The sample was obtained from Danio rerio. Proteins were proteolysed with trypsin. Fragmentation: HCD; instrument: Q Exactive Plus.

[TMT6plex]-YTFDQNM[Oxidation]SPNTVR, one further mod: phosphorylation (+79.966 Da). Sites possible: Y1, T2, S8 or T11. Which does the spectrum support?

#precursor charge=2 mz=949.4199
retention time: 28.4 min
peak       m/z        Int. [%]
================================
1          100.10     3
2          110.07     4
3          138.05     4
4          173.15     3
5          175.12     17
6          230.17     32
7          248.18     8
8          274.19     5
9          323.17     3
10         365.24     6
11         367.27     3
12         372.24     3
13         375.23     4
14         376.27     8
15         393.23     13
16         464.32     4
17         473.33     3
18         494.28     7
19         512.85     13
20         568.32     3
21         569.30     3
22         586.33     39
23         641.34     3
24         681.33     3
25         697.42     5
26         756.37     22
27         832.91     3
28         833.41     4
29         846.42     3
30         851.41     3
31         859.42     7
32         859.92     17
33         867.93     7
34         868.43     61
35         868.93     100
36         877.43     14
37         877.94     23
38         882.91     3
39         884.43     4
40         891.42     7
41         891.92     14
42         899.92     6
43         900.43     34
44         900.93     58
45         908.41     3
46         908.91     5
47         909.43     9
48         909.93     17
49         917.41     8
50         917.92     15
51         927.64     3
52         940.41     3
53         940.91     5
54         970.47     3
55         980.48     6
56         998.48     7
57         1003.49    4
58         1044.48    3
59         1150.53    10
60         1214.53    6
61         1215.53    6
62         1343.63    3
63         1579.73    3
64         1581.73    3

Position of the modification: S8. Written out: [TMT6plex]-YTFDQNM[Oxidation]S[Phospho]PNTVR. Fits S8, not T11: y3 at 375.23 and y5 at 586.33. The site that agrees with b2 at 494.28, b4 at 756.37 and b6 at 998.48 is S8 and not T2. ion(s): b1 at 393.23, b2 at 494.28 and b4 at 756.37 | fits: S8 | does not fit: Y1.

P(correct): 99%
Peak assignments: y1 at 175.12 | y2 at 274.19 | y3 at 375.23 | y5 at 586.33 | b1 at 393.23 | b2 at 494.28 | b3 at 641.34 | b4 at 756.37 | b5 at 884.43 | b6 at 998.48 | y5-H2O at 568.32 | y5-NH3 at 569.30 | y9-H3PO4 at 1044.48 | b8-H3PO4 at 1214.53 | a1 at 365.24 | a6 at 970.47 | prec-H3PO4++ at 900.43 | prec-CH4SO++ at 917.41 | prec-H2O++ at 940.41 | prec-NH3++ at 940.91 | cleaved tag at 230.17 | prec-H3PO4++ isotope at 900.93 | prec-CH4SO++ isotope at 917.92 | b8-H3PO4 isotope at 1215.53